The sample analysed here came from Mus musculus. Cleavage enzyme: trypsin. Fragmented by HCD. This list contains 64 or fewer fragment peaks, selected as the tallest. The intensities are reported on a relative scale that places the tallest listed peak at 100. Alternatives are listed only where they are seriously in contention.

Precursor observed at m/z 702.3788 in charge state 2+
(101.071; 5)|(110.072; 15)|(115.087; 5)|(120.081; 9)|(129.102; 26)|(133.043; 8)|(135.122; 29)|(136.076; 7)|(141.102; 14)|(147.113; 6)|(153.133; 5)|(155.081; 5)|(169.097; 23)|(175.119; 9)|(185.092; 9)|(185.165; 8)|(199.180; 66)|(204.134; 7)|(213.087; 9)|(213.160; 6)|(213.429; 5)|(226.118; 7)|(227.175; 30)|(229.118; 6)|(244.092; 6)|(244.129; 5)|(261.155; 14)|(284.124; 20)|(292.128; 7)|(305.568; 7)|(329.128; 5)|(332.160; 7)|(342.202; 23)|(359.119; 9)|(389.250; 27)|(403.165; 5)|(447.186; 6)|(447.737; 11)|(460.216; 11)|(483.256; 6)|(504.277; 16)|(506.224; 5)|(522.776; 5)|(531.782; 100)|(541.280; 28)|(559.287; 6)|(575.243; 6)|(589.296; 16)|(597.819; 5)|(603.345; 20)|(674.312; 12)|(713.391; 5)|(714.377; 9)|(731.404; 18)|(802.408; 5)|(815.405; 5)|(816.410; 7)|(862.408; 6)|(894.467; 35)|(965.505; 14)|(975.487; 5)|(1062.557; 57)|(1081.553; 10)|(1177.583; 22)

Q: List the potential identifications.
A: ILDPAYQVDKGGK
Match confidence: 99%

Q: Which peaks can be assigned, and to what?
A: 531.78 -> y10²⁺, 199.18 -> a2, 1062.56 -> y10, 894.47 -> y8, 227.18 -> b2, 389.25 -> y4, 129.10 -> y1-H2O, 342.20 -> b3, 169.10 -> internal-PA, 1177.58 -> y11, 284.12 -> internal-DPA, 603.35 -> y6, 731.40 -> y7, 589.30 -> y11²⁺, 504.28 -> y5, 261.16 -> y3, 141.10 -> internal-PA-CO, 965.51 -> y9, 674.31 -> internal-PAYQVD, 460.22 -> internal-PAYQ, 447.74 -> y8²⁺, 714.38 -> y7-NH3, 213.09 -> internal-DP, 185.09 -> internal-DP-CO, 332.16 -> internal-PAY, 136.08 -> imm Y, 204.13 -> y2, 292.13 -> internal-YQ, 447.19 -> internal-DPAY, 147.11 -> y1, 559.29 -> internal-PAYQV, 483.26 -> y9²⁺, 229.12 -> internal-LD, 244.13 -> y3-NH3, 522.78 -> y10-H2O²⁺, 713.39 -> y7-H2O, 506.22 -> internal-YQVD, 101.07 -> imm Q

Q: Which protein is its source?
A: Myosin-binding protein C, slow-type (Mybpc1, A0A571BEN1), residues 244 to 256.

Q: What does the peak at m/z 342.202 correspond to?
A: mz=342.202; ion=b3; description=the first 3 residues (ILD), charge 1+